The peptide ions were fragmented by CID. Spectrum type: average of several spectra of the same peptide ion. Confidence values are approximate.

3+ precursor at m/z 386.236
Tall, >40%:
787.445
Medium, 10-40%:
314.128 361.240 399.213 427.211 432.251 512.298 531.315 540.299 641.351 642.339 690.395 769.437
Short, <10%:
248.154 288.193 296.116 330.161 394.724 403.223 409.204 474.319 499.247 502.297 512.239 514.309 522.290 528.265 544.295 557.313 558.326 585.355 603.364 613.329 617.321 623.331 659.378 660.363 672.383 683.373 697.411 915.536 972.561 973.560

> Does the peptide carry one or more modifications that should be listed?
Nope.

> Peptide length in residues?
Length: 11 residues.

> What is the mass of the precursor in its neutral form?
1155.686 Da, from (m/z − 1.00728) × 3.

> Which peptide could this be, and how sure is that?
ALGKPSEILTK
Probability correct: 0.99

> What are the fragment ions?
787.445 -> y7, 427.211 -> internal-PSEI, 690.395 -> y6, 540.299 -> internal-PSEIL, 314.128 -> internal-PSE, 361.240 -> y3, 641.351 -> internal-PSEILT, 769.437 -> y7-H2O, 603.364 -> y5, 474.319 -> y4, 248.154 -> y2, 296.116 -> internal-PSE-H2O, 585.355 -> y5-H2O, 330.161 -> internal-SEI, 672.383 -> y6-H2O, 972.561 -> y9, 915.536 -> y8